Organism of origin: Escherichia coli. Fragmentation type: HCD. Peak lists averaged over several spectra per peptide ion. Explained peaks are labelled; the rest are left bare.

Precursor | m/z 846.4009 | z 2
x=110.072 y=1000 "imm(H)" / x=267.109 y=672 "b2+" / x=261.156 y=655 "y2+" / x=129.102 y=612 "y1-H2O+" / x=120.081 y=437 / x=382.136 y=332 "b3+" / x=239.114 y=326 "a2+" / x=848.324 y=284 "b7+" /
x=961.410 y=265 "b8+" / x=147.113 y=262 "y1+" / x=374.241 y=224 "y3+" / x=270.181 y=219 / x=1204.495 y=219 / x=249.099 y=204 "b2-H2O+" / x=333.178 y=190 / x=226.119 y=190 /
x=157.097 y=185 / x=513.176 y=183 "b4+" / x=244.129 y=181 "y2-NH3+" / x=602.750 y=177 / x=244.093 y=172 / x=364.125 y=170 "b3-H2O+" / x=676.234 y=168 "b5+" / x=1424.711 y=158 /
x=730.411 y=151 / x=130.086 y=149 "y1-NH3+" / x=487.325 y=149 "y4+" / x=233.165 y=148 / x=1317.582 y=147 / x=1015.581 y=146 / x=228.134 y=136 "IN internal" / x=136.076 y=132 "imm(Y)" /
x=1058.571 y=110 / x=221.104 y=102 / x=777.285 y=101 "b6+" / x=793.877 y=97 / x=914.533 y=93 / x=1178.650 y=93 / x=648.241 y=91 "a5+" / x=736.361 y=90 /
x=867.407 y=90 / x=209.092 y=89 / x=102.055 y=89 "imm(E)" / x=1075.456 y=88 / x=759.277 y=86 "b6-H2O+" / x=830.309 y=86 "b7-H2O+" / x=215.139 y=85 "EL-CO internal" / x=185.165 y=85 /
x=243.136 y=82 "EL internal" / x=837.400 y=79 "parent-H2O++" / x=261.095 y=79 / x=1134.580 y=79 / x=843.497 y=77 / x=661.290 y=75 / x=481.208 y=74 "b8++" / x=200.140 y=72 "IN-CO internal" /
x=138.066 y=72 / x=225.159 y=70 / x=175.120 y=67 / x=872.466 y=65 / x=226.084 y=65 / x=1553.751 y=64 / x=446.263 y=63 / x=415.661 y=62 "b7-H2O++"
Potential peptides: {"HEDMYTAIN[+0.9840]ELINK": "likely, 75%", "HEDMYTAINELIN[+0.9840]K": "unlikely, 20%"}
Source protein: Ribosome-associated inhibitor A (raiA, P0AD49)
Position in protein: 67-80
Protein's organism: Escherichia coli